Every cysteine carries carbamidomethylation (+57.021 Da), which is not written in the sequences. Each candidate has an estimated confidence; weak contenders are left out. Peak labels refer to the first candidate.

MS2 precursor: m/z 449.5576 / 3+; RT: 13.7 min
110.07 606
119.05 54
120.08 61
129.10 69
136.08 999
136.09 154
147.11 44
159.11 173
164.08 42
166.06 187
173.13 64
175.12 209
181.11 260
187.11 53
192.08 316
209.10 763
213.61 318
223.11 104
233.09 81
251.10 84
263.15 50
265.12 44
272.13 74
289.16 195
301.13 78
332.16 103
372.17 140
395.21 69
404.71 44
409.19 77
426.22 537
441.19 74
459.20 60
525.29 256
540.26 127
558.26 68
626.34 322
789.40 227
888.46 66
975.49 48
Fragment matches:
136.08: imm Y
209.10: b_2
110.07: imm H
426.22: y_3
626.34: y_5
213.61: y_3²⁺
181.11: a_2
525.29: y_4
789.40: y_6
175.12: y_1
289.16: y_2
159.11: int SV-CO
372.17: b_3
540.26: b_5-H2O
223.11: int YS-CO
251.10: int YS
233.09: int YS-H2O
301.13: int HY
409.19: y_3-NH3
441.19: b_4-H2O
272.13: y_2-NH3
395.21: y_6²⁺
558.26: b_5
888.46: y_7
459.20: b_4
187.11: int SV
263.15: y_4²⁺
975.49: y_8
265.12: int YT
Candidate sequences:
1) AHYSVYTVHNR | secure, 99%
Modifications: none
Molecular formula: C60H87N19O17
Theoretical neutral mass: 1345.6527 Da
Precursor mass error: -1.3 ppm
Intensity explained: 84%
Order taken from the database: A1-H2

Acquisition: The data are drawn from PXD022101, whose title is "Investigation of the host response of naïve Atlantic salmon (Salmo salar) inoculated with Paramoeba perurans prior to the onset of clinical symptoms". Organism of origin: Salmo salar. Recorded for this sample: material: blood serum. Digestion: trypsin. MS instrument: Q Exactive | fragmentation: HCD.